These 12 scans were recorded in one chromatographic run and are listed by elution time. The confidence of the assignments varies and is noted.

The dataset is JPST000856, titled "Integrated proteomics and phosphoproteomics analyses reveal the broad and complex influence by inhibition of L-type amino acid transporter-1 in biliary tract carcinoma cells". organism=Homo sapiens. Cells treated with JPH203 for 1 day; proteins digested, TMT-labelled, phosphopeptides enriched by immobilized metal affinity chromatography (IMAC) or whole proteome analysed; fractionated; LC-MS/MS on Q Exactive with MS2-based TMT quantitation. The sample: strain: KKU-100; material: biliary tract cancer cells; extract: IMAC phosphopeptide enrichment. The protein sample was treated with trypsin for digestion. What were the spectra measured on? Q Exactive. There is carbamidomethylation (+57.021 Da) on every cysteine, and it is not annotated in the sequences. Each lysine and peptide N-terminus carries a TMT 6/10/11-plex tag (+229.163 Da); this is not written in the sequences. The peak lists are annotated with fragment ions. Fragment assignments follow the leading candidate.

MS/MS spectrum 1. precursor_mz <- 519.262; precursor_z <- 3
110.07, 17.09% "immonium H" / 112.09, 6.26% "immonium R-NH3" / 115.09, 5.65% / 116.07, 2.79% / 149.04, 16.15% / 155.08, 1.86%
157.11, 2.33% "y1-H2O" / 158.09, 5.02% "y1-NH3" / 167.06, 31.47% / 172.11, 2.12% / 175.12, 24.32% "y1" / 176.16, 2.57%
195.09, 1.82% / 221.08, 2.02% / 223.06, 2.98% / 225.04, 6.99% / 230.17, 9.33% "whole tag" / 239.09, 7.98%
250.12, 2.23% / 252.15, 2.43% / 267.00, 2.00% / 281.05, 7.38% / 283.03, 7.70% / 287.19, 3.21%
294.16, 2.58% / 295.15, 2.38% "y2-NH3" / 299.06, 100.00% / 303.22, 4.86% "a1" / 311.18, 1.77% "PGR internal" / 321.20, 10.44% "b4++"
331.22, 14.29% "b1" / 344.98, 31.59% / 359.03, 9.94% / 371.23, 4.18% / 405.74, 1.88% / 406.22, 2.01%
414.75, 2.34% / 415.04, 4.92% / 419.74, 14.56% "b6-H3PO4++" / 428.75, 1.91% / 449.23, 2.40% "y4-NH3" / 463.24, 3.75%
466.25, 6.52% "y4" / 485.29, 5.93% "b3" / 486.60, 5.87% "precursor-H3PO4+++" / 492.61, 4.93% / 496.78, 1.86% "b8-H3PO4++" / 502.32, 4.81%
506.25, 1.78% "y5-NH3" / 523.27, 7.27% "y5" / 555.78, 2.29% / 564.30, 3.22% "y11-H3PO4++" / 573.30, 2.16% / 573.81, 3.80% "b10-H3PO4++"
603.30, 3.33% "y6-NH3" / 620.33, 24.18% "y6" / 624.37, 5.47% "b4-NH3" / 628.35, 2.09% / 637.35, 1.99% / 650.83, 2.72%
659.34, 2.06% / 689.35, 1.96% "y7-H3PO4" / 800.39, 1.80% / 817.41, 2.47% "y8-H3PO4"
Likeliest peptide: TPGRQS(+79.97)PGPGHR, probability 0.99
Elemental formula: C59[13C]4H104N22[15N]O21P
Share of listed intensity explained: 39%
Protein: Axin-1 (AXIN1, O15169)
Position in protein: 481-492

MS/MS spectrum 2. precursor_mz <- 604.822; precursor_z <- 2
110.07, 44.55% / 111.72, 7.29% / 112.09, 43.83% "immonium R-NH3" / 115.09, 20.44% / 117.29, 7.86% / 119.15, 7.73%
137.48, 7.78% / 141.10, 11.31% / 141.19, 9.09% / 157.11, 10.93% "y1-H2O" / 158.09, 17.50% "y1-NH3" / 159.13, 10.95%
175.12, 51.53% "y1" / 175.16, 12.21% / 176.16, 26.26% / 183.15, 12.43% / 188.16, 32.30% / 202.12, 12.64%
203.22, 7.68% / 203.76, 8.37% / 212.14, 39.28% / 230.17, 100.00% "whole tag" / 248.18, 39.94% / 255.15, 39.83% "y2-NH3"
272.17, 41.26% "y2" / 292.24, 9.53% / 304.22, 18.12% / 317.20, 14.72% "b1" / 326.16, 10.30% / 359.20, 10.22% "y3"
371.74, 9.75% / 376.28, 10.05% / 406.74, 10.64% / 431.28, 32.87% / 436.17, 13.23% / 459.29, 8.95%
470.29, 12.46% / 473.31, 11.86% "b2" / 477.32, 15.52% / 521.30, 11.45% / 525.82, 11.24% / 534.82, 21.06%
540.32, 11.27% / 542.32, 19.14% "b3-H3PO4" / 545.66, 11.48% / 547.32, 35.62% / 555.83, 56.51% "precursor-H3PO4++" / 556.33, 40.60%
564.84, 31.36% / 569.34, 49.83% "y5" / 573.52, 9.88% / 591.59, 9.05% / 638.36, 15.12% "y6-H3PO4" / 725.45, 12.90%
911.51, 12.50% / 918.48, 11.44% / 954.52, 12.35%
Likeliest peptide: SRS(+79.97)PLSPR, probability 0.99
Elemental formula: C45[13C]4H87N15[15N]O17P
Share of listed intensity explained: 40%
Protein: Non-structural maintenance of chromosomes element 4 homolog A (NSMCE4A, Q9NXX6)
Position in protein: 30-37

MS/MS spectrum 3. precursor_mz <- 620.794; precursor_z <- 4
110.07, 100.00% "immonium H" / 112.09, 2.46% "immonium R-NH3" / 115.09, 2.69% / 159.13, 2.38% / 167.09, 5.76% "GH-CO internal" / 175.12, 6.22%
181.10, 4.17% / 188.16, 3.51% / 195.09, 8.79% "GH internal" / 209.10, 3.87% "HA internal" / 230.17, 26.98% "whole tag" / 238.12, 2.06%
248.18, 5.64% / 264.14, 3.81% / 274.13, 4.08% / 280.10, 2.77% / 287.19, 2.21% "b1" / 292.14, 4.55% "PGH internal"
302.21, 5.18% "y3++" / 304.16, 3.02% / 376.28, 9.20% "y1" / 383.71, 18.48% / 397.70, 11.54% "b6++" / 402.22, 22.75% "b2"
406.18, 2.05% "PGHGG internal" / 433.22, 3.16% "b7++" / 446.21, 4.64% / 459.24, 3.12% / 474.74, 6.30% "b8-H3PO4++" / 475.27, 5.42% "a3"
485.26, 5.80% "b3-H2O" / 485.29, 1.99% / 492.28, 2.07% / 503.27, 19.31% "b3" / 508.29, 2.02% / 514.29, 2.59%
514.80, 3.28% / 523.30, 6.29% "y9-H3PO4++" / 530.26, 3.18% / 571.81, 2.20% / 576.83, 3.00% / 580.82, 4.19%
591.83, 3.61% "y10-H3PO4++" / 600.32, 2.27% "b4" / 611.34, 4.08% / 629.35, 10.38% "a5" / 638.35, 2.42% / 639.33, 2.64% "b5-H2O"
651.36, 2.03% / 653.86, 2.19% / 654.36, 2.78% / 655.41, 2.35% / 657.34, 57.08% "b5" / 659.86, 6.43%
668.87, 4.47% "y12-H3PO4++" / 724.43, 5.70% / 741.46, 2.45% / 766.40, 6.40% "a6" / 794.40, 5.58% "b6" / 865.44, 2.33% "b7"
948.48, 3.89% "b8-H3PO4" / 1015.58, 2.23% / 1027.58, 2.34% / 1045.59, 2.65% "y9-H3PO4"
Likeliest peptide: GDTPGHAT(+79.97)PGHGGATSS(+79.97)ARK, probability 0.45 or GDTPGHAT(+79.97)PGHGGATS(+79.97)SARK, probability 0.25 or GDTPGHAT(+79.97)PGHGGAT(+79.97)SSARK, probability 0.25
Same sequence; the site is what is uncertain.
Protein: Splicing factor 3B subunit 1 (SF3B1, O75533)
Position in protein: 271-290

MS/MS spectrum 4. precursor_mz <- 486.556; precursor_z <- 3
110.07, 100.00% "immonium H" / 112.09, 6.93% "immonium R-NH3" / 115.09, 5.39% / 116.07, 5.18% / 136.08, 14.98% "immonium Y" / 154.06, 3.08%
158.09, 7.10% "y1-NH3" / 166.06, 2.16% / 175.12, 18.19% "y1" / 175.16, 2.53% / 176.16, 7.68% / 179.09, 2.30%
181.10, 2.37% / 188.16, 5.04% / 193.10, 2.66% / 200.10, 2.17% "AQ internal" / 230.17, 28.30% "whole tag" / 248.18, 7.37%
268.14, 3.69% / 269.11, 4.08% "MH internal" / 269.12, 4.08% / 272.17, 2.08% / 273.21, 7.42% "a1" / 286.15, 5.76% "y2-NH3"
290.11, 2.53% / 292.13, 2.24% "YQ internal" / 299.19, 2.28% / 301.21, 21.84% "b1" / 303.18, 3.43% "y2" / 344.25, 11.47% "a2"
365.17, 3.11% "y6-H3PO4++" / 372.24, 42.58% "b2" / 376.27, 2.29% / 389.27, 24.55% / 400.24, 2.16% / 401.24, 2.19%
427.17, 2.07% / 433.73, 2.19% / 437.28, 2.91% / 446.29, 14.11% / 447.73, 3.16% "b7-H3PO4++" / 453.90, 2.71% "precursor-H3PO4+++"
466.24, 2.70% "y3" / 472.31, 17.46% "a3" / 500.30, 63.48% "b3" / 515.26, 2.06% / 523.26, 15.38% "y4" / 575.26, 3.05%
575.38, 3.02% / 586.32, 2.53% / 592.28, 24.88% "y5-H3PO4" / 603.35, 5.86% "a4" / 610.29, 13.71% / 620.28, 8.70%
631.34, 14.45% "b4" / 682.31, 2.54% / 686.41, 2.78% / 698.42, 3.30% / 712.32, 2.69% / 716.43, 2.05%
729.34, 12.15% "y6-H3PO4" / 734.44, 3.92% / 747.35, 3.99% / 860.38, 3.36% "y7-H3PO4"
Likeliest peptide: AAQMHS(+79.97)GYQR, probability 0.99
Elemental formula: C55[13C]4H94N18[15N]O20PS
Share of listed intensity explained: 73%
Protein: RNA-binding protein 14 (RBM14, Q96PK6)
Position in protein: 658-667

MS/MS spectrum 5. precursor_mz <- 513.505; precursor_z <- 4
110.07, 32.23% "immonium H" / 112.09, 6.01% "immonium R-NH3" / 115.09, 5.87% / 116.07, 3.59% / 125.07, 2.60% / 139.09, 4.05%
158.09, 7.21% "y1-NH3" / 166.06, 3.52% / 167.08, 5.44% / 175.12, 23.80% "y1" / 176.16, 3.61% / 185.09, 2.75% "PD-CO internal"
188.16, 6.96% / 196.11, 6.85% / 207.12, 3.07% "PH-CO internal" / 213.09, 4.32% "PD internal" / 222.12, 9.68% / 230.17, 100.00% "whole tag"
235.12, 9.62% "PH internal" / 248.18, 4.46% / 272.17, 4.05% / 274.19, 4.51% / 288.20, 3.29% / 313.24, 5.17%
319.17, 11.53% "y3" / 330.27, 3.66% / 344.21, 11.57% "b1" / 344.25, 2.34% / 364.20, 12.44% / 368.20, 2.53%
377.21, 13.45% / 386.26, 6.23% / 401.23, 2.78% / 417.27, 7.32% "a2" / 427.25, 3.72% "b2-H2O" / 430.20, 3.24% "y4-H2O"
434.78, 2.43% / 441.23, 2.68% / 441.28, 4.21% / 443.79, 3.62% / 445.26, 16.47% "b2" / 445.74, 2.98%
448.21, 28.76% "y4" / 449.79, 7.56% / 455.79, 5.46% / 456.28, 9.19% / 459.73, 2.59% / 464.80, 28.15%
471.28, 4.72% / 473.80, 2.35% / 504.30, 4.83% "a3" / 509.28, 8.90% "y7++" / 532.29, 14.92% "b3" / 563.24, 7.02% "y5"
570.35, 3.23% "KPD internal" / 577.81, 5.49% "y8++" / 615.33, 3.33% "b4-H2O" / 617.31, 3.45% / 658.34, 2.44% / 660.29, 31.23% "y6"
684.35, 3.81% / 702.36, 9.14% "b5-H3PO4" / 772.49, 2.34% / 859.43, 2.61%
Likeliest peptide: NTSTS(+79.97)PHKPDEGSR, probability 0.75 or NTST(+79.97)SPHKPDEGSR, probability 0.20
Same sequence; the site is what is uncertain.
Protein: Transcription factor SOX-6 (SOX6, P35712)
Position in protein: 94-107

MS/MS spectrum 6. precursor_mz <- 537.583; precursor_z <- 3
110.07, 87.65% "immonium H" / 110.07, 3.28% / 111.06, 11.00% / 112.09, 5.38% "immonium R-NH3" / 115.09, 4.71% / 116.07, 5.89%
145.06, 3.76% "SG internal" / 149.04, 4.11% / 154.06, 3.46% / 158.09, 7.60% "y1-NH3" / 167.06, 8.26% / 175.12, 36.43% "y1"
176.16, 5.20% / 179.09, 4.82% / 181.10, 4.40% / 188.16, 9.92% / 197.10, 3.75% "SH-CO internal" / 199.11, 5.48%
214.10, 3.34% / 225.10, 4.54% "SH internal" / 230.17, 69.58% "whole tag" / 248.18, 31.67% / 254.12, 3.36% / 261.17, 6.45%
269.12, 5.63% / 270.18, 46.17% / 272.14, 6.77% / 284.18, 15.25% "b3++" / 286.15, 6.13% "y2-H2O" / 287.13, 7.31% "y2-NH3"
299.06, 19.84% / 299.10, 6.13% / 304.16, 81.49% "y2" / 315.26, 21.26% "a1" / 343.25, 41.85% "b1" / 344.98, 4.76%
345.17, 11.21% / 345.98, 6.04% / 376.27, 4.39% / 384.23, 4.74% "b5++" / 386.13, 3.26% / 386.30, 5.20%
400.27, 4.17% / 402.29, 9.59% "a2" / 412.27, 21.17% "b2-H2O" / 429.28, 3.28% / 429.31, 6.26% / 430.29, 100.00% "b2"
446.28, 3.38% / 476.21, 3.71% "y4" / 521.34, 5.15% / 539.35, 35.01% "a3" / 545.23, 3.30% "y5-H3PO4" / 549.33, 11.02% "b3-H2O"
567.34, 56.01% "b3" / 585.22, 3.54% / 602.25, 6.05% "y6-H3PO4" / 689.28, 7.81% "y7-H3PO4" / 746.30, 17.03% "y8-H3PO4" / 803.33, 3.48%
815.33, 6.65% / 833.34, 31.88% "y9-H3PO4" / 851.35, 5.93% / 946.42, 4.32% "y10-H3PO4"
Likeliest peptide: ISHLSGSGS(+79.97)GDER, probability 0.90 or ISHLSGS(+79.97)GSGDER, probability 0.05
Same sequence; the site is what is uncertain.
Elemental formula: C59[13C]4H105N19[15N]O27P
Share of listed intensity explained: 72%
Protein: RNA-binding protein 15 (RBM15, Q96T37)
Position in protein: 204-216

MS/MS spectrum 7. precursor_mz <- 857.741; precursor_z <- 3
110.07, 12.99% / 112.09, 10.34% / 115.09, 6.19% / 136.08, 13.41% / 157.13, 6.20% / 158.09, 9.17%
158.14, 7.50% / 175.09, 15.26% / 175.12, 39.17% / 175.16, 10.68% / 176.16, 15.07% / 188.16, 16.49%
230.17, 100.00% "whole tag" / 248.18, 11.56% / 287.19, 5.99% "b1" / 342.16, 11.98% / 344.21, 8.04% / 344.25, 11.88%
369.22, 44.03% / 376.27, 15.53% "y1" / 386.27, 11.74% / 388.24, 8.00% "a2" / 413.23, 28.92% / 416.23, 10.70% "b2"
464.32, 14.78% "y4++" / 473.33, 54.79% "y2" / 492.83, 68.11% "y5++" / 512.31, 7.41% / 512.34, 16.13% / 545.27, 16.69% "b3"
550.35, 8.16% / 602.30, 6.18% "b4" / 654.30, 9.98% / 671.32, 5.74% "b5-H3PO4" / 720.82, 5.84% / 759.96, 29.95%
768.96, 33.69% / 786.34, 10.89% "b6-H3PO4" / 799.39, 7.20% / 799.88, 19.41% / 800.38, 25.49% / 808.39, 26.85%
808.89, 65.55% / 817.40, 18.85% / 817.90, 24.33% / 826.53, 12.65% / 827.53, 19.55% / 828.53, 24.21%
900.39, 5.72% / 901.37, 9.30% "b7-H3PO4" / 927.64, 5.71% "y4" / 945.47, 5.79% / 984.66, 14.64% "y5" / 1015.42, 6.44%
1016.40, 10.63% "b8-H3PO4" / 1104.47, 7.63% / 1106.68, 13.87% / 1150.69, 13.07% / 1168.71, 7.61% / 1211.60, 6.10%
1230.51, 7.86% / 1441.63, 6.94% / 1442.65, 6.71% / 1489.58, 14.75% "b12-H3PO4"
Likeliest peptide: GEEGS(+79.97)DDDETENGPKPK, probability 0.99
Elemental formula: C95[13C]12H171N23[15N]3O44P
Share of listed intensity explained: 34%
Protein: RNA polymerase-associated protein CTR9 homolog (CTR9, Q6PD62)
Position in protein: 966-982

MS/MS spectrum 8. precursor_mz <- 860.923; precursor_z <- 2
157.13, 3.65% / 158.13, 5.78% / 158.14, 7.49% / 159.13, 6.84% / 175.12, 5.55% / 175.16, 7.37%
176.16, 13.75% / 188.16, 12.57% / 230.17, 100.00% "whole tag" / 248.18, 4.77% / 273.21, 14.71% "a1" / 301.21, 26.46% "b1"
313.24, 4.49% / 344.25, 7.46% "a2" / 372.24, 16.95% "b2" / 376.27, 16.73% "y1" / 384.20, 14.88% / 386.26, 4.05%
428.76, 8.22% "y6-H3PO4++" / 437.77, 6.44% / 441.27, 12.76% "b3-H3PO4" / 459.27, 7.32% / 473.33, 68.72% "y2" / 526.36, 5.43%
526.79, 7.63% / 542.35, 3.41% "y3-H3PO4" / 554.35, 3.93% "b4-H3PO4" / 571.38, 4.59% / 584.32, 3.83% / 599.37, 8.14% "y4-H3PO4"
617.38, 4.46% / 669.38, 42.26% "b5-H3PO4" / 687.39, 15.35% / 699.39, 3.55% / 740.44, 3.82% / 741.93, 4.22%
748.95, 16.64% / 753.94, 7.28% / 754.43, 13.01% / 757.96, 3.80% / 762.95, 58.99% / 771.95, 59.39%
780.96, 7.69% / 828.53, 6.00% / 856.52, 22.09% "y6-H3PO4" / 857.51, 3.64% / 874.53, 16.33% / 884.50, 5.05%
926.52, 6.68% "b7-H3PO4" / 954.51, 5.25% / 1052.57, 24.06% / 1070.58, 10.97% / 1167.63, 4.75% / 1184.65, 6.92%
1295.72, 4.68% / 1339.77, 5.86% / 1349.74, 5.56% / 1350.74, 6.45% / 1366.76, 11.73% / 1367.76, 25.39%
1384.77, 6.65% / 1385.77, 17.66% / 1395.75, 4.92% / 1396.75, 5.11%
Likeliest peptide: AAS(+79.97)LDTRGS(+79.97)PK, probability 0.90 or AAS(+79.97)LDT(+79.97)RGSPK, probability 0.05
Same sequence; the site is what is uncertain.
Elemental formula: C61[13C]8H121N17[15N]2O27P2
Share of listed intensity explained: 42%
Protein: Voltage-dependent calcium channel beta subunit-associated regulatory protein (CBARP, Q8N350)
Position in protein: 320-330

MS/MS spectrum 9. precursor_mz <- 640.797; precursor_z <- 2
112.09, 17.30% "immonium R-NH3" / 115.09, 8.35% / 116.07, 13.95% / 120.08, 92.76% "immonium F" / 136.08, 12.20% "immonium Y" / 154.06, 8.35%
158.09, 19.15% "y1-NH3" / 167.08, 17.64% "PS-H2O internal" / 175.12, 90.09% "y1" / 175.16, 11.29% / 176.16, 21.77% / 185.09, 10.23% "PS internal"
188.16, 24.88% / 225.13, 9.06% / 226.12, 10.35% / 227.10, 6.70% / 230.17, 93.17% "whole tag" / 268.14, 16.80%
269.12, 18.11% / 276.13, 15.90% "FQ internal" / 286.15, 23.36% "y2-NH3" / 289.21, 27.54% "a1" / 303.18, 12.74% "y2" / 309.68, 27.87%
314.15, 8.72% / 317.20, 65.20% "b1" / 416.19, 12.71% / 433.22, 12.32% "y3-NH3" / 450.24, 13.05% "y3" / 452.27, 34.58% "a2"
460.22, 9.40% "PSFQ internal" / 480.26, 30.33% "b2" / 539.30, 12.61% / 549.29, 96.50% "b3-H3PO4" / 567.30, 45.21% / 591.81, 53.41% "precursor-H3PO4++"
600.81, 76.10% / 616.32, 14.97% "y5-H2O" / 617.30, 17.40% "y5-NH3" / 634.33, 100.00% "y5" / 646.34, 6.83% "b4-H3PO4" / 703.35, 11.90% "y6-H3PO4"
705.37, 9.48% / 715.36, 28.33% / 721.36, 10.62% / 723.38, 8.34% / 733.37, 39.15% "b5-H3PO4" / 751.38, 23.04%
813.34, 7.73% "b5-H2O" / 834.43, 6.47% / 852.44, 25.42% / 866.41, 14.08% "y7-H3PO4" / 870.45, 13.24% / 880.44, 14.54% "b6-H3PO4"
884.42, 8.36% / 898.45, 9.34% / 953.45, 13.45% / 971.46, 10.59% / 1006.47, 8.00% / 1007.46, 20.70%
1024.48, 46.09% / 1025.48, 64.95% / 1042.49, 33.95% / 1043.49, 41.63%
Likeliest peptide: SYS(+79.97)PSFQR, probability 0.95
Elemental formula: C51[13C]4H83N13[15N]O19P
Share of listed intensity explained: 58%
Protein: Rho GTPase-activating protein 23 (ARHGAP23, Q9P227)
Position in protein: 421-428

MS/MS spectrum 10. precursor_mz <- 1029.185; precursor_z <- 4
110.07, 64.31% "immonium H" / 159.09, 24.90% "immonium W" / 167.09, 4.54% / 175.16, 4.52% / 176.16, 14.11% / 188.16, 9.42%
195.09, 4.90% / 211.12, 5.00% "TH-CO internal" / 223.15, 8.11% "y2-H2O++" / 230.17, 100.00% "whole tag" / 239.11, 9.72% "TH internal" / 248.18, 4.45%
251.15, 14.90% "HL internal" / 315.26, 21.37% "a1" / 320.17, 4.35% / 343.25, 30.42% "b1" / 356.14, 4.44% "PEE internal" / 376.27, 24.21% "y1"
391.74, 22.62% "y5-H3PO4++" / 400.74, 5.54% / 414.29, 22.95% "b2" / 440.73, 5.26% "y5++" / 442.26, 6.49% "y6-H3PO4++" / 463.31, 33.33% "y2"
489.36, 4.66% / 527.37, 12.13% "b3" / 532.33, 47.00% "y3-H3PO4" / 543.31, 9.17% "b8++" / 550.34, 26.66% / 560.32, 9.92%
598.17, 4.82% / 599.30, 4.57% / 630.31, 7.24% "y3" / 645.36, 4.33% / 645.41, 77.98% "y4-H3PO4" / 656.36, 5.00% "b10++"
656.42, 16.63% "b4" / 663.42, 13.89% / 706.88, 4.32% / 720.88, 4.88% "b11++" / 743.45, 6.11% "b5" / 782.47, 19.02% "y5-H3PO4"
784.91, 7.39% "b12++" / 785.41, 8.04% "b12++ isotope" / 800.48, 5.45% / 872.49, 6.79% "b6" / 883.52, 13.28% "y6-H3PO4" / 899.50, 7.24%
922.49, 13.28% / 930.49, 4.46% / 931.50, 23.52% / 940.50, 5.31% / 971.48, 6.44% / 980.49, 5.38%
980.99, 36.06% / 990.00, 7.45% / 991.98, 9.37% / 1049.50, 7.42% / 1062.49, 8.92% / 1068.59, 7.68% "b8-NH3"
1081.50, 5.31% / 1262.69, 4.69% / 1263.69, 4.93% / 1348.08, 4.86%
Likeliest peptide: IALESEGRPEEQM(+15.99)ES(+79.97)DNCSGGDDDWTHLS(+79.97)SK, probability 0.50 or IALESEGRPEEQM(+15.99)ESDNCS(+79.97)GGDDDWTHLS(+79.97)SK, probability 0.45
Same sequence; the site is what is uncertain.
Protein: Sequestosome-1 (SQSTM1, Q13501)
Position in protein: 314-344

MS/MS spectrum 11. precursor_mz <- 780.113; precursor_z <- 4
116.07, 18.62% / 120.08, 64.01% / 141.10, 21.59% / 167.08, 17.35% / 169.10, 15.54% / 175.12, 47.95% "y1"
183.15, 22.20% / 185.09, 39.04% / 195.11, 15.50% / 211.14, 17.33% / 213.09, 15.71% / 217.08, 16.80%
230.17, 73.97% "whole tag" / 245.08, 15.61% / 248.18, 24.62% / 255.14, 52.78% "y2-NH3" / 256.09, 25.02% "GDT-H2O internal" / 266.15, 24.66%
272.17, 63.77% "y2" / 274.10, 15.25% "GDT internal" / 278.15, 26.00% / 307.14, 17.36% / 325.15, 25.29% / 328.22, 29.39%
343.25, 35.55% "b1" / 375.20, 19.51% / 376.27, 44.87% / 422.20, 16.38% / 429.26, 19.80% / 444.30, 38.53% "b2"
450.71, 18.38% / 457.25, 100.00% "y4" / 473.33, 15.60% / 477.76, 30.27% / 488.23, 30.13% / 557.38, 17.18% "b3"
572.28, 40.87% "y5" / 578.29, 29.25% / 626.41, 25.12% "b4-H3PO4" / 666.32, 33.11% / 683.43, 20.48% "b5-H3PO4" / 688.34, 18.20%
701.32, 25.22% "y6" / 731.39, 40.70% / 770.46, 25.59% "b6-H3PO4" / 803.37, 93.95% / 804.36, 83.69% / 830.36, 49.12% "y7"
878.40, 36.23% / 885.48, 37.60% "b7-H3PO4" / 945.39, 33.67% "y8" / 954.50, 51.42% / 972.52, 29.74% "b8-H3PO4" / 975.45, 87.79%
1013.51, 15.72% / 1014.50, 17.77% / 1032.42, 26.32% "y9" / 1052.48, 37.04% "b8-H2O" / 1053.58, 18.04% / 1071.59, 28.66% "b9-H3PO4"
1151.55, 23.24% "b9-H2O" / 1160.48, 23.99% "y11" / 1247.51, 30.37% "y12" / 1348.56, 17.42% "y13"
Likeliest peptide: LTLS(+79.97)GSDSVILGDTTTSGASDEEDGQPR, probability 0.80 or LTLSGS(+79.97)DSVILGDTTTSGASDEEDGQPR, probability 0.15
Same sequence; the site is what is uncertain.
Protein: Serine incorporator 3 (SERINC3, Q13530)
Position in protein: 364-391

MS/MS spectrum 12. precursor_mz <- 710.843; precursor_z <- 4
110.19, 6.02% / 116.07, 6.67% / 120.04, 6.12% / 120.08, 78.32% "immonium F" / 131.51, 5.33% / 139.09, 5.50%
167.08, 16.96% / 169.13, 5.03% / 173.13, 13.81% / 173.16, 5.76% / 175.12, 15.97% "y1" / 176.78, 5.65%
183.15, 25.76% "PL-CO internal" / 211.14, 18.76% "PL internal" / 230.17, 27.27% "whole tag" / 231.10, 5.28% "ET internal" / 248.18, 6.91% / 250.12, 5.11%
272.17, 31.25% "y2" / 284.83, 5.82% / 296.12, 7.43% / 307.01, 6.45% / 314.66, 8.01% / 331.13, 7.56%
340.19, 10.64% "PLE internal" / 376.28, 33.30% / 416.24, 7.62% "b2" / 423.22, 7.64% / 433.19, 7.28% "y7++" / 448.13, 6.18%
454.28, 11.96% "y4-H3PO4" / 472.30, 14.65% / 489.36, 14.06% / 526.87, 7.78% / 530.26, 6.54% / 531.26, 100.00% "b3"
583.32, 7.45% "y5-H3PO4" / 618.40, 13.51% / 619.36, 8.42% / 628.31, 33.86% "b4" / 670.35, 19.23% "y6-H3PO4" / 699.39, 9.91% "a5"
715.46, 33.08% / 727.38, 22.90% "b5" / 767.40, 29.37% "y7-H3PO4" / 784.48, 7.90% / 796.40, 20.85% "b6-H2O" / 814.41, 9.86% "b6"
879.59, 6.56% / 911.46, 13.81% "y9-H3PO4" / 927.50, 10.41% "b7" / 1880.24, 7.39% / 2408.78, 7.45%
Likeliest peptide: EGDPVSLSTPLETEFGSPSELS(+79.97)PR, probability 0.98
Elemental formula: C117[13C]4H192N28[15N]O47P
Share of listed intensity explained: 63%
Protein: Telomerase Cajal body protein 1 (WRAP53, Q9BUR4)
Position in protein: 69-92